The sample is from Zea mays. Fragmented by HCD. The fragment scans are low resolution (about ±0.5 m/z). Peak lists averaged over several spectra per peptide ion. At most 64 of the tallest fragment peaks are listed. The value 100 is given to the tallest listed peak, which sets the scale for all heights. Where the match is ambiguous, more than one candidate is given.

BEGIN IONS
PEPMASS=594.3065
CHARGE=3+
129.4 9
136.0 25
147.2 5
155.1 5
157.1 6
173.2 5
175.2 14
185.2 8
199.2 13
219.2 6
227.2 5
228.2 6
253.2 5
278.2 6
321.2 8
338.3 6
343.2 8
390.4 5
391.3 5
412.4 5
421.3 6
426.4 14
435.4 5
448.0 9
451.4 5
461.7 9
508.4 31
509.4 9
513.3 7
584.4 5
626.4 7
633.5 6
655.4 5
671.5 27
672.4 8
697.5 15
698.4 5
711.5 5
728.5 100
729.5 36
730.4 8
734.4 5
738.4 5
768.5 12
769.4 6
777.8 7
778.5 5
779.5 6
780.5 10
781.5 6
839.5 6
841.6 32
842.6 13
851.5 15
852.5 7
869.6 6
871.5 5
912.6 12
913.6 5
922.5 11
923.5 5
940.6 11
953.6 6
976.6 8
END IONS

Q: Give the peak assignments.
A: y1 175.2; y2 338.3; y3 451.4; y4 508.4; y5 671.5; y6 728.5; y7 841.6; y7++ 421.3; y8 912.6; b4 513.3; b5 626.4; b6 697.5; b7 768.5; b8 869.6; b8++ 435.4; b9 940.6; y2-NH3 321.2; b8-H2O 851.5; b8-H2O++ 426.4; b9-H2O 922.5; y4 isotope 509.4; y5 isotope 672.4; b6 isotope 698.4; y6 isotope 729.5; b7 isotope 769.4; y7 isotope 842.6; b8-H2O isotope 852.5; y8 isotope 913.6; b9-H2O isotope 923.5

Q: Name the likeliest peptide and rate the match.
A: LM(+15.99)HDLAATALGYGLYR (prob. 99%)

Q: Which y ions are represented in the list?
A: y1, y2, y3, y4, y5, y6, y7 and y8.